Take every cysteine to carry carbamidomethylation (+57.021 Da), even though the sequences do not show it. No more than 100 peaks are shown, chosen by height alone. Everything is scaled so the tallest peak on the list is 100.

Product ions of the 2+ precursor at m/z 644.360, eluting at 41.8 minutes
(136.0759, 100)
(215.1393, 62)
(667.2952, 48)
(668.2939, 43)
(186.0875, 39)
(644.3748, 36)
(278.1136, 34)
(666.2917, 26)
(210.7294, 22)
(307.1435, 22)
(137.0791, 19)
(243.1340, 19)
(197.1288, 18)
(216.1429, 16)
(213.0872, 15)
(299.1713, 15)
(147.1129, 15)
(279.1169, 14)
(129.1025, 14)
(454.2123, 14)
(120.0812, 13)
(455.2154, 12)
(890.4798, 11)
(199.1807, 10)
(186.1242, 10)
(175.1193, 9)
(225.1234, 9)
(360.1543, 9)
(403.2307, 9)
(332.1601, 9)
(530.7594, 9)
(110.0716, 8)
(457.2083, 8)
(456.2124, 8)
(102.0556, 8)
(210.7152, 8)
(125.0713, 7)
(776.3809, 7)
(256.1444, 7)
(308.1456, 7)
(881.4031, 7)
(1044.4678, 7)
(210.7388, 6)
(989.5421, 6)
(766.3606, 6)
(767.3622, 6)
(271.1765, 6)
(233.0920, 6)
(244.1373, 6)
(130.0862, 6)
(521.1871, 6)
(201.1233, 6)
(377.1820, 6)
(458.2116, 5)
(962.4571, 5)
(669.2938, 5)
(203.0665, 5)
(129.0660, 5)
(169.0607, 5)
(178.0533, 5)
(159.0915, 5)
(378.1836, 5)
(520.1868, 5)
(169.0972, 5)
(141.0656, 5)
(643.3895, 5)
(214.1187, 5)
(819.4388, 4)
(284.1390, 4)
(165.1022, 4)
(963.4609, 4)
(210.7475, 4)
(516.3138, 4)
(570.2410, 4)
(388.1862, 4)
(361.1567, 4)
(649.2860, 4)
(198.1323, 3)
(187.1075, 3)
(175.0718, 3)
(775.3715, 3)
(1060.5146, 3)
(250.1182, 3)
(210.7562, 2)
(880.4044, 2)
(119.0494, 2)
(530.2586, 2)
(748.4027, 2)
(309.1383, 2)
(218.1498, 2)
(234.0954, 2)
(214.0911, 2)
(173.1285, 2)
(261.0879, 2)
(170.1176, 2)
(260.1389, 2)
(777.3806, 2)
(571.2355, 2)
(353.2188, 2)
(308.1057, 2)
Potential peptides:
1. ANIVAATMLGQAK (confidence 99%)
Mods: none
Molecular formula: C55H98N16O17S
Backbone bonds with an ion: 9 of 12
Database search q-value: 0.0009
Order not shown by the fragments: A1-N2, T7-M8, G10-Q11
Assigned peaks:
147.1129 → y1
218.1498 → y2
403.2307 → y4
516.3138 → y5
748.4027 → y7
819.4388 → y8
890.4798 → y9
989.5421 → y10
186.0875 → b2
299.1713 → b3
129.1025 → y1-H2O
130.0862 → y1-NH3
201.1233 → y2-NH3
169.0607 → b2-NH3
271.1765 → a3

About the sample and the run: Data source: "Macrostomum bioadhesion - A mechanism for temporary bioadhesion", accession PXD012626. The sample was taken from Macrostomum lignano. Recorded for this sample: strain: DV1; material: tail tissue; extract: deglycosylated. Cleaved with trypsin. The measurements used Q Exactive as the mass spectrometer and HCD for fragmentation.